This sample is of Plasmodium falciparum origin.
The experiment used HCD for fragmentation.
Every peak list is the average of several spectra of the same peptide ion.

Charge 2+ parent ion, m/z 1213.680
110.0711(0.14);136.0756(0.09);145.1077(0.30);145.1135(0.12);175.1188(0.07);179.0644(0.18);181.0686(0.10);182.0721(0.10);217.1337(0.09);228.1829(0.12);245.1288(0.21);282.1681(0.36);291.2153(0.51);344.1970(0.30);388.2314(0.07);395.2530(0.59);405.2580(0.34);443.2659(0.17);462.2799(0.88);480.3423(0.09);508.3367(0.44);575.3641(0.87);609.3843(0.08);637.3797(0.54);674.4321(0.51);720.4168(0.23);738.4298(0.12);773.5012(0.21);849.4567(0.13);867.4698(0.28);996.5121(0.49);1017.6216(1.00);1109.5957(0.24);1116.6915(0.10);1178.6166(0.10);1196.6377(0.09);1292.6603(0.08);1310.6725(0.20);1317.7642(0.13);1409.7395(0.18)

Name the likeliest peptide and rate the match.
(itraq4)-HLLETEELSNVPFVVLGNK(itraq4)
Conf.: 0.99

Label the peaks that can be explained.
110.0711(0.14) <imm(H)>;136.0756(0.09) <?>;145.1077(0.30) <cleaved tag>;145.1135(0.12) <?>;175.1188(0.07) <?>;179.0644(0.18) <?>;181.0686(0.10) <?>;182.0721(0.10) <?>;217.1337(0.09) <int. PF-CO>;228.1829(0.12) <?>;245.1288(0.21) <int. PF>;282.1681(0.36) <b(1)>;291.2153(0.51) <y(1)>;344.1970(0.30) <int. VPF>;388.2314(0.07) <y(2)-NH3>;395.2530(0.59) <b(2)>;405.2580(0.34) <y(2)>;443.2659(0.17) <int. VPFV>;462.2799(0.88) <y(3)>;480.3423(0.09) <a(3)>;508.3367(0.44) <b(3)>;575.3641(0.87) <y(4)>;609.3843(0.08) <a(4)>;637.3797(0.54) <b(4)>;674.4321(0.51) <y(5)>;720.4168(0.23) <b(5)-H2O>;738.4298(0.12) <b(5)>;773.5012(0.21) <y(6)>;849.4567(0.13) <b(6)-H2O>;867.4698(0.28) <b(6)>;996.5121(0.49) <b(7)>;1017.6216(1.00) <y(8)>;1109.5957(0.24) <b(8)>;1116.6915(0.10) <y(9)>;1178.6166(0.10) <b(9)-H2O>;1196.6377(0.09) <b(9)>;1292.6603(0.08) <b(10)-H2O>;1310.6725(0.20) <b(10)>;1317.7642(0.13) <y(11)>;1409.7395(0.18) <b(11)>

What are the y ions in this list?
y1, y2, y3, y4, y5, y6, y8, y9 and y11.

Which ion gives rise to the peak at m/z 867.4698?
The peak at m/z 867.4698 is b(6): the first 6 residues (HLLETE), charge 1+.